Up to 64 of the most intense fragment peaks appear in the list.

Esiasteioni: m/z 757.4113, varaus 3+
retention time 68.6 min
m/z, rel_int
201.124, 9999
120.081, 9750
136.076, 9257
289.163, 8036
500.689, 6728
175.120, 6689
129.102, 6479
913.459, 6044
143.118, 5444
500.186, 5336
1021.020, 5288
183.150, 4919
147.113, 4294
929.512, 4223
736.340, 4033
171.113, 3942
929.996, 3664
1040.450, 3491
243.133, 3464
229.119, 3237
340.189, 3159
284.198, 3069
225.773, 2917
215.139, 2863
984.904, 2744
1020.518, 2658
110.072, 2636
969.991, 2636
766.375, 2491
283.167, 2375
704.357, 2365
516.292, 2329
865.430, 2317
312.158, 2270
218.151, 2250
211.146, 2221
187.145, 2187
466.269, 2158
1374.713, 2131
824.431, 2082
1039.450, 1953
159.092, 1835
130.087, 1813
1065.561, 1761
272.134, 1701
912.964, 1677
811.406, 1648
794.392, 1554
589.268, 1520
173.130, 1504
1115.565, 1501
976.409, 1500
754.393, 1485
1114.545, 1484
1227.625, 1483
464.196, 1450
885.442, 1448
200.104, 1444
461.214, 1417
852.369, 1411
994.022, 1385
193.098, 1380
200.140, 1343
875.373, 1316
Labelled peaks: none made
Possible identities: unidentified

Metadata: Proteolytic enzyme: trypsin. Ion dissociation was performed by HCD.